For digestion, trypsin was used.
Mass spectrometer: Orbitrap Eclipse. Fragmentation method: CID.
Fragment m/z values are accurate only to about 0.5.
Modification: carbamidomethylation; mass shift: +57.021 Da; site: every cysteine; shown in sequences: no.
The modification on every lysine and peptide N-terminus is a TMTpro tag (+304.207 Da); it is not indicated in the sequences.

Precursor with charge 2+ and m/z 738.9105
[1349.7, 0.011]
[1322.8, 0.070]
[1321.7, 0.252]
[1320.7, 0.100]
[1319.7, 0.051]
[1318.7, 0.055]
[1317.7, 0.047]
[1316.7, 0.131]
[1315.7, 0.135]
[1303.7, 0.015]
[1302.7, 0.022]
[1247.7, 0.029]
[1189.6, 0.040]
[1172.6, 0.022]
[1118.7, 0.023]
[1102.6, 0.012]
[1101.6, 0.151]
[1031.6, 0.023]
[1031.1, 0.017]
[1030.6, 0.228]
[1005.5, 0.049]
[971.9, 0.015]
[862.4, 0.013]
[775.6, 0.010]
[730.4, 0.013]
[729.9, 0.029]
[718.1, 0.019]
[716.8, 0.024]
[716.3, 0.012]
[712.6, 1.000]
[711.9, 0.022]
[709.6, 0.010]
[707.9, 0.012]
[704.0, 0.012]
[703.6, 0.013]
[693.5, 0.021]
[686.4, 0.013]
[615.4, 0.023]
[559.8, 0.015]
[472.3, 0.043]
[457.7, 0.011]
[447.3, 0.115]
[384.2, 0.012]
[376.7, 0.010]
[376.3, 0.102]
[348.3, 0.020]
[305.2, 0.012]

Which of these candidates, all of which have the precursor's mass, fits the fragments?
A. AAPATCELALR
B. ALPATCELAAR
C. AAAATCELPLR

Answer: A, AAPATCELALR. A count of matched b and y ions gives 12 for A, 4 for B and 6 for C.

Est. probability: 99%
Ions assigned:
m/z 348.3: a1+
m/z 376.3: b1+
m/z 447.3: b2+
m/z 472.3: y4+
m/z 615.4: b4+
m/z 729.9: precursor-H2O++
m/z 1005.5: b7+
m/z 1030.6: y9+
m/z 1101.6: y10+
m/z 1102.6: y10+ isotope
m/z 1118.7: b8+
m/z 1172.6: b9-NH3+
m/z 1189.6: b9+
m/z 1302.7: b10+
m/z 1303.7: b10+ isotope